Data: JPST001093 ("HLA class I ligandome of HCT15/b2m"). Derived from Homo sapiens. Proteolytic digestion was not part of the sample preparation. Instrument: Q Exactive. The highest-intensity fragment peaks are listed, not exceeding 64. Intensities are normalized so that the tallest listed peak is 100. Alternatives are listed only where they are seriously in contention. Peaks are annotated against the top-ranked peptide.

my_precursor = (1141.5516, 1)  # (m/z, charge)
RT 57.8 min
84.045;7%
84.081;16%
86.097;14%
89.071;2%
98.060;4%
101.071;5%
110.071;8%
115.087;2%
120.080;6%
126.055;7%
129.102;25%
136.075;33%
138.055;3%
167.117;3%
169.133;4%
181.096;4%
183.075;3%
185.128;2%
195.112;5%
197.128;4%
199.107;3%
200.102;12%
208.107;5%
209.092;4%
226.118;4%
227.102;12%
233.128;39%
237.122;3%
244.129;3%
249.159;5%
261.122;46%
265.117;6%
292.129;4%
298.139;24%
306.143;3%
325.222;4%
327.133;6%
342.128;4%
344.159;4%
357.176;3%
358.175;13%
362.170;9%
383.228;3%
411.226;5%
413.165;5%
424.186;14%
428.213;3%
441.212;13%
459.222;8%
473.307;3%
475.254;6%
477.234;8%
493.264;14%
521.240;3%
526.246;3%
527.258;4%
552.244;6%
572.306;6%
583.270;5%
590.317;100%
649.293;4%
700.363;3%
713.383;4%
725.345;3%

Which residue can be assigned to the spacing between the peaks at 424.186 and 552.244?
Taking the difference yields 128.058, in agreement with glutamine (Q), residue mass 128.059.

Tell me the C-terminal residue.
It is leucine or isoleucine (L/I).

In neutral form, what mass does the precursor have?
1140.544 Da, obtained as 1 × (m/z − 1.00728).

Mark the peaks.
84.045,Q-17 immonium
86.097,L/I immonium
101.071,Q immonium
136.075,Y immonium
167.117,int. PP-28
195.112,int. PP
226.118,int. QP
233.128,a2
237.122,int. YT-28
261.122,b2
265.117,int. YT
292.129,int. YQ
327.133,int. YY
344.159,int. PYT-18
358.175,int. PPY
362.170,int. PYT
424.186,b3
459.222,int. PPYT
475.254,y4-18
493.264,y4
552.244,b4
572.306,y5-18
590.317,y5
649.293,b5
700.363,y6-18

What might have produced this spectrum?
PYYQPPYTL
Probability correct: 0.99

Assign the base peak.
Assignment for m/z 590.317: y5, i.e. the last 5 residues (PPYTL), charge 1+.

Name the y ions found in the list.
y4 and y5.